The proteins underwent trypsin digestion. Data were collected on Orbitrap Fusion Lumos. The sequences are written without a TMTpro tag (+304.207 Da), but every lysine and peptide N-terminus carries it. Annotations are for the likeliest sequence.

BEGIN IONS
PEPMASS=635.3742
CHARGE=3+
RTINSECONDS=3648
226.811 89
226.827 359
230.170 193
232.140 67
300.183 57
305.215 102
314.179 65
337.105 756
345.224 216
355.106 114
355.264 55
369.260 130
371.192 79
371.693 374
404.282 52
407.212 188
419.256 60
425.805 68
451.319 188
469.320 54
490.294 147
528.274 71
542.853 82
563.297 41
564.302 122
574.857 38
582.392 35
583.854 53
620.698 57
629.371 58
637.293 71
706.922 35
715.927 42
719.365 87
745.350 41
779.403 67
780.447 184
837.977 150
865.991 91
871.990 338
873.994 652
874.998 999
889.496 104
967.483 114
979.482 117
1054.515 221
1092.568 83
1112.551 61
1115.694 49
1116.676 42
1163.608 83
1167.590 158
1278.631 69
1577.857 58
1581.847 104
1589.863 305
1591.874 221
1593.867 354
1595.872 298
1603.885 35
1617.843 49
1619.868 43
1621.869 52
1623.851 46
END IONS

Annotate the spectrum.
232.14	y2 +GR
345.22	y3 +I
719.37	y7
967.48	y9 +FT
1054.52	y10 +S
1167.59	y11 +L
369.26	b1++ +K
425.81	b2++ +L
469.32	b3++ +S
542.85	b4++ +F
715.93	b8++
780.45	b9++ +E
706.92	b8-H2O++
629.37	parent-H2O+++
305.22	whole tag

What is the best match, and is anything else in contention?
KLSFTGSTEIGR
How sure: 0.99
Likely co-fragmented peptide: NAHDALEAYQEAIR/3 at m/z 635.66, with b2 490.29, y6 779.40, y8 979.48, y9 1092.57, y10 1163.61, y11 1278.63